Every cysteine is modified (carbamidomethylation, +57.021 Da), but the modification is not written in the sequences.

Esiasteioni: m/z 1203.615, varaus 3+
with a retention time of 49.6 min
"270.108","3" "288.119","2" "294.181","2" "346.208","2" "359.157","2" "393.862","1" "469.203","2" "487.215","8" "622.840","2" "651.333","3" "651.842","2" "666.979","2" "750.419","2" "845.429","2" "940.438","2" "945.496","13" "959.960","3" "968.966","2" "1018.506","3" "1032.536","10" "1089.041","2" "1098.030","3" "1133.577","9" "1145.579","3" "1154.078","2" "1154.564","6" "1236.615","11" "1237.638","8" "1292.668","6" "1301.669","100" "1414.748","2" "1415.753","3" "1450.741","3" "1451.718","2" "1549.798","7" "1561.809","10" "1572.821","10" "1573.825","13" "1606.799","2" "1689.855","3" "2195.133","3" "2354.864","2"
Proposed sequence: ASEAQPPVARTQPSSGVDSAVGTLPATSPQSTSVQAK isolated at M+1 - 0.90
Mods: none
Share of listed intensity explained: 76%
Species: Homo sapiens
Measured neutral mass: 3607.823 Da (M+1 peak)
Annotation:
y13: 1301.669
y16 isotope: 1573.825
y9: 945.496
b12: 1236.615
y16: 1572.821
y10: 1032.536
y11: 1133.577
b5: 487.215
b20-H2O++: 959.960
y14 isotope: 1415.753
y13++: 651.333
b24-NH3++: 1145.579
b21++: 1018.506
b3-H2O: 270.108
b20++: 968.966
y14: 1414.748
b3: 288.119
b23-NH3++: 1089.041
b24++: 1154.078
b5-H2O: 469.203
b4: 359.157
y3: 346.208
int(PPV): 294.181

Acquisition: Derived from Homo sapiens. The sample: strain: U2OS; treatment: untreated; time: 0 h; extract: His10-SUMO-2 conjugate purification (denaturing). Peptides were generated by digestion with trypsin. Fragmentation | HCD.